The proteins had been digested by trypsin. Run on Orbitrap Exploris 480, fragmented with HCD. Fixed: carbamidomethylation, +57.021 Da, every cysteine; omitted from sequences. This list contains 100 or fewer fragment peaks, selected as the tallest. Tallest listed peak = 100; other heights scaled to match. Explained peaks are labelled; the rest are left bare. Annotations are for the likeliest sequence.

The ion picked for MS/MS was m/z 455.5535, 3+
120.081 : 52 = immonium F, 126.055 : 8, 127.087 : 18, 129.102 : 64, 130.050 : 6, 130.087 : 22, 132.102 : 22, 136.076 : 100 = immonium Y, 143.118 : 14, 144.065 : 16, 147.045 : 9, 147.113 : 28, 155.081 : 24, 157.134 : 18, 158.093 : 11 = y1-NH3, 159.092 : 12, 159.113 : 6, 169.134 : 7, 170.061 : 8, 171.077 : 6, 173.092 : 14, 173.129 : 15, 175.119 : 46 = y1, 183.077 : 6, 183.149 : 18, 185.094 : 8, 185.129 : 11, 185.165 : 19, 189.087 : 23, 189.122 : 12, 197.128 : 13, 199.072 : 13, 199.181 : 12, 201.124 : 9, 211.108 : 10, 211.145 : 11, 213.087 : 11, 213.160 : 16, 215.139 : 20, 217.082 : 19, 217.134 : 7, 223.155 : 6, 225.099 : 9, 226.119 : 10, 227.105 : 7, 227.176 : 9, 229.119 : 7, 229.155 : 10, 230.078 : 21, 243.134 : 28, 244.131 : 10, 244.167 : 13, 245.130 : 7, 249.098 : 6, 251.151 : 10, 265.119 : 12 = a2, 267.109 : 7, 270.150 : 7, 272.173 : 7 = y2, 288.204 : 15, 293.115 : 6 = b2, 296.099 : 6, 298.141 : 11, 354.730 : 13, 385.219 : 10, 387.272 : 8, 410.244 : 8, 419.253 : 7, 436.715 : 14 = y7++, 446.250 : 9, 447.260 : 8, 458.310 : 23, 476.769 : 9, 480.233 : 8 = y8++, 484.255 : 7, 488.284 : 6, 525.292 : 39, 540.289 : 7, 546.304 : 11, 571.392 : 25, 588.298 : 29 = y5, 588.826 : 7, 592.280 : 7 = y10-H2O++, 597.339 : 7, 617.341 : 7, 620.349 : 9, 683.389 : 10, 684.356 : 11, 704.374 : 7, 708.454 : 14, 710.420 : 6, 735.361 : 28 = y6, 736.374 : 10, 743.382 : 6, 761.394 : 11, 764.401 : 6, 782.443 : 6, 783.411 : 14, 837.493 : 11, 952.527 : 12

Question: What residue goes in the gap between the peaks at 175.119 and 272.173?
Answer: It works out to 97.054, which fits proline (P) (residue mass 97.053).

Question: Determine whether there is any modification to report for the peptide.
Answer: No, none to report.

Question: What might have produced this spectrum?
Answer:
* YELSHFGVCPR (confidence 0.99)
Another precursor seems to contribute: DTVPDEHLAVLR/3 at m/z 455.58, with 217.082 b2; 288.204 y2; 387.272 y3; 458.310 y4; 571.392 y5; 708.454 y6; 837.493 y7; 952.527 y8